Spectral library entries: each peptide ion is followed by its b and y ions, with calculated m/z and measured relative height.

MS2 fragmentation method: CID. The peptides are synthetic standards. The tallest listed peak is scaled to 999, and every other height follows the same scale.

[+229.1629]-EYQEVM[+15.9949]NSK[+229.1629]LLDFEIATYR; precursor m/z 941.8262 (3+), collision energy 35
623.351 | 125 y5; 779.377 | 125 b4; 792.411 | 125 b9²⁺; 848.953 | 125 b10²⁺; 878.446 | 125 b5; 899.462 | 999 y7;
905.495 | 125 b11²⁺; 963.008 | 624 b12²⁺; 1101.064 | 250 b14²⁺

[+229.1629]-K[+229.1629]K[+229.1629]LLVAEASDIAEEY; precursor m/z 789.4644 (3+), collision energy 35
311.124 | 17 y2; 585.931 | 34 b4²⁺; 635.465 | 68 b5²⁺; 670.983 | 34 b6²⁺; 735.505 | 85 b7²⁺; 771.023 | 136 b8²⁺;
814.539 | 85 b9²⁺; 872.053 | 779 b10²⁺; 928.595 | 830 b11²⁺; 964.113 | 863 b12²⁺; 1028.635 | 999 b13²⁺; 1093.156 | 237 b14²⁺;
1097.463 | 17 y10

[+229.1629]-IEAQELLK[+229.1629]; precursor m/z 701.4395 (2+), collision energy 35
343.254 | 430 b1; 376.276 | 969 y1; 430.276 | 10 y5²⁺; 472.297 | 959 b2; 489.360 | 619 y2; 543.334 | 430 b3;
602.444 | 739 y3; 671.393 | 420 b4; 731.486 | 360 y4; 800.435 | 849 b5; 859.545 | 360 y5; 913.519 | 749 b6;
930.582 | 919 y6; 1026.603 | 759 b7; 1059.625 | 999 y7

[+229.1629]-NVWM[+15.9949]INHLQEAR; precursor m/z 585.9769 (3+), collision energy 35
175.119 | 33 y1; 246.156 | 786 y2; 344.213 | 49 b1; 375.199 | 98 y3; 377.204 | 246 y6²⁺; 434.225 | 147 y7²⁺;
443.282 | 164 b2; 490.767 | 65 y8²⁺; 503.257 | 524 y4; 564.285 | 82 y9²⁺; 570.795 | 606 b7²⁺; 616.341 | 622 y5;
627.337 | 197 b8²⁺; 629.361 | 180 b3; 657.325 | 16 y10²⁺; 691.366 | 229 b9²⁺; 753.400 | 393 y6; 755.887 | 999 b10²⁺;
776.396 | 262 b4; 791.406 | 115 b11²⁺; 867.443 | 262 y7; 889.480 | 115 b5; 980.527 | 82 y8; 1003.523 | 147 b6

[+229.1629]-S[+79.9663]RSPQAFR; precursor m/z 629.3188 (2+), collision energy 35
261.145 | 40 y4²⁺; 322.187 | 140 y2; 353.188 | 70 y6²⁺; 369.181 | 30 b4²⁺; 393.224 | 350 y3; 397.169 | 140 b1;
431.238 | 140 y7²⁺; 468.729 | 90 b6²⁺; 521.283 | 160 y4; 542.263 | 879 b7²⁺; 553.270 | 290 b2; 618.336 | 999 y5;
640.302 | 230 b3; 705.368 | 579 y6; 737.354 | 70 b4; 861.469 | 260 y7; 865.413 | 150 b5; 936.450 | 190 b6;
1083.519 | 290 b7

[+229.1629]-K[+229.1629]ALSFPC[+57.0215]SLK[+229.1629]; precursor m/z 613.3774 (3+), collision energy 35
294.218 | 30 b1²⁺; 329.736 | 110 b2²⁺; 368.715 | 20 y4²⁺; 376.276 | 240 y1; 386.278 | 260 b3²⁺; 417.241 | 509 y5²⁺;
429.794 | 480 b4²⁺; 489.360 | 719 y2; 490.775 | 130 y6²⁺; 503.328 | 999 b5²⁺; 551.855 | 60 b6²⁺; 576.392 | 310 y3;
587.428 | 20 b1; 590.833 | 40 y8²⁺; 631.870 | 130 b7²⁺; 658.465 | 20 b2; 675.386 | 80 b8²⁺; 731.928 | 100 b9²⁺;
736.422 | 180 y4; 771.549 | 60 b3; 833.475 | 699 y5; 858.581 | 120 b4; 980.544 | 70 y6; 1005.650 | 210 b5;
1067.576 | 100 y7; 1180.660 | 10 y8

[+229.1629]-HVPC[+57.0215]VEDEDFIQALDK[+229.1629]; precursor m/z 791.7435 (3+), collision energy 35
367.229 | 10 b1; 376.276 | 250 y1; 402.245 | 20 y5²⁺; 458.787 | 10 y6²⁺; 466.298 | 60 b2; 491.303 | 410 y2;
533.763 | 40 b7²⁺; 598.284 | 50 b8²⁺; 604.387 | 410 y3; 655.798 | 230 b9²⁺; 675.424 | 330 y4; 729.332 | 659 b10²⁺;
776.391 | 50 y11²⁺; 803.482 | 220 y5; 822.449 | 20 b5; 849.903 | 639 b12²⁺; 885.422 | 999 b13²⁺; 916.567 | 80 y6;
941.964 | 679 b14²⁺; 951.492 | 40 b6; 954.467 | 30 y14²⁺; 999.477 | 290 b15²⁺; 1063.635 | 20 y7; 1066.519 | 20 b7;
1178.662 | 10 y8; 1310.588 | 20 b9; 1457.657 | 30 b10; 1570.741 | 20 b11

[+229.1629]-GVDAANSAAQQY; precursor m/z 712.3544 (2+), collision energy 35
310.140 | 255 y2; 386.260 | 39 b2; 438.198 | 216 y3; 501.287 | 59 b3; 509.235 | 235 y4; 572.324 | 98 b4;
580.273 | 98 y5; 643.361 | 255 b5; 667.305 | 157 y6; 757.404 | 274 b6; 781.348 | 137 y7; 844.436 | 196 b7;
852.385 | 39 y8; 915.473 | 725 b8; 923.422 | 39 y9; 986.510 | 999 b9; 1038.449 | 39 y10; 1114.569 | 862 b10

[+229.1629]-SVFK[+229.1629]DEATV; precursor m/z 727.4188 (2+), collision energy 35
317.202 | 40 b1; 416.271 | 40 b2; 460.802 | 70 b4²⁺; 518.316 | 999 b5²⁺; 563.339 | 30 b3; 569.321 | 60 y8²⁺;
582.837 | 509 b6²⁺; 618.355 | 430 b7²⁺; 668.879 | 390 b8²⁺; 891.498 | 40 y6; 920.597 | 10 b4; 1035.624 | 10 b5;
1038.567 | 80 y7; 1137.635 | 50 y8

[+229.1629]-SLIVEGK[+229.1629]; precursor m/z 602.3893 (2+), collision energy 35
317.202 | 360 b1; 376.276 | 100 y1; 430.286 | 659 b2; 433.297 | 879 y2; 543.370 | 859 b3; 562.340 | 619 y3;
642.439 | 420 b4; 661.408 | 999 y4; 771.481 | 559 b5; 774.492 | 529 y5; 828.503 | 60 b6; 887.576 | 260 y6

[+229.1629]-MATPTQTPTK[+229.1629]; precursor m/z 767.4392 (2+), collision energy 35
361.211 | 264 b1; 376.276 | 180 y1; 432.248 | 347 b2; 477.323 | 28 y2; 501.295 | 28 y7²⁺; 533.295 | 708 b3;
551.819 | 28 y8²⁺; 574.376 | 624 y3; 675.424 | 278 y4; 731.396 | 97 b5; 803.482 | 55 y5; 859.455 | 208 b6;
904.530 | 55 y6; 960.502 | 291 b7; 1001.583 | 999 y7; 1102.631 | 194 y8; 1158.603 | 42 b9; 1173.668 | 180 y9

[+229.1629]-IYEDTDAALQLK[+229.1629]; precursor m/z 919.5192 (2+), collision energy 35
343.254 | 220 b1; 376.276 | 310 y1; 489.360 | 290 y2; 506.318 | 150 b2; 617.418 | 290 y3; 635.360 | 230 b3;
730.502 | 270 y4; 750.387 | 939 b4; 801.540 | 210 y5; 851.435 | 110 b5; 872.577 | 999 y6; 966.462 | 979 b6;
987.604 | 140 y7; 1037.499 | 240 b7; 1088.651 | 729 y8; 1108.536 | 360 b8; 1203.678 | 300 y9; 1221.620 | 300 b9;
1332.721 | 180 y10; 1349.679 | 280 b10; 1462.763 | 210 b11; 1495.784 | 480 y11

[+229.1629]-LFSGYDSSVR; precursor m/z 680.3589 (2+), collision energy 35
274.187 | 20 y2; 343.254 | 190 b1; 361.219 | 10 y3; 448.251 | 979 y4; 490.323 | 130 b2; 563.278 | 20 y5;
577.355 | 90 b3; 634.376 | 100 b4; 726.342 | 20 y6; 783.363 | 70 y7; 797.440 | 100 b5; 870.395 | 170 y8;
912.466 | 999 b6; 999.498 | 70 b7; 1017.464 | 330 y9; 1086.531 | 100 b8; 1185.599 | 70 b9

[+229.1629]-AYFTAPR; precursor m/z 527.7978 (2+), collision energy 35
175.119 | 120 y1; 272.172 | 140 y2; 301.207 | 230 b1; 343.209 | 70 y3; 444.257 | 100 y4; 464.271 | 200 b2;
591.325 | 180 y5; 611.339 | 200 b3; 712.387 | 380 b4; 754.388 | 390 y6; 783.424 | 999 b5; 880.477 | 80 b6